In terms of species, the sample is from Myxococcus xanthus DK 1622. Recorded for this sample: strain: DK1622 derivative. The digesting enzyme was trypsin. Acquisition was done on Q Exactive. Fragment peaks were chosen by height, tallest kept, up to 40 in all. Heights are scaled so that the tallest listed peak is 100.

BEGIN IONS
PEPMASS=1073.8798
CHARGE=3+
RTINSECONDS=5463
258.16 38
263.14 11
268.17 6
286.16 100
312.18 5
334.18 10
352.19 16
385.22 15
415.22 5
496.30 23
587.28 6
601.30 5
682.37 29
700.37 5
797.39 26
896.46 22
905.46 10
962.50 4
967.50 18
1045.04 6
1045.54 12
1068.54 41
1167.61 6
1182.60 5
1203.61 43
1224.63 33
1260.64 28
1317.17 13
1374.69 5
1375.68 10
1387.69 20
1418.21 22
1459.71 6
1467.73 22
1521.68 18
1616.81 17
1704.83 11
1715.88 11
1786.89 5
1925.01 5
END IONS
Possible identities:
* VWVSDINPASVQHAVTQYGVTAVDADALHR - 99%
Modifications: none | Calculated mass: 3218.6109 Da | Intensity explained: 81% | Backbone bonds with an ion: 20 of 29 | Species: Myxococcus xanthus | Stretches of unproven order: V1-W2, P8-Q12, T16-Q17, A25-D26, A27-L28, H29-R30
Peak labels: 258.16: a2, 286.16: b2, 312.18: y2, 385.22: b3, 415.22: internal-VSDI, 496.30: y4, 587.28: b5, 682.37: y6, 700.37: b6, 797.39: y7, 896.46: y8, 962.50: y18 2+, 967.50: y9, 1068.54: y10, 1167.61: y11, 1203.61: y23 2+, 1224.63: y12, 1260.64: y24 2+, 1317.17: y25 2+, 1374.69: y26 2+, 1387.69: y13, 1418.21: y27 2+, 1467.73: y28 2+, 1616.81: y15, 1715.88: y16, 1786.89: y17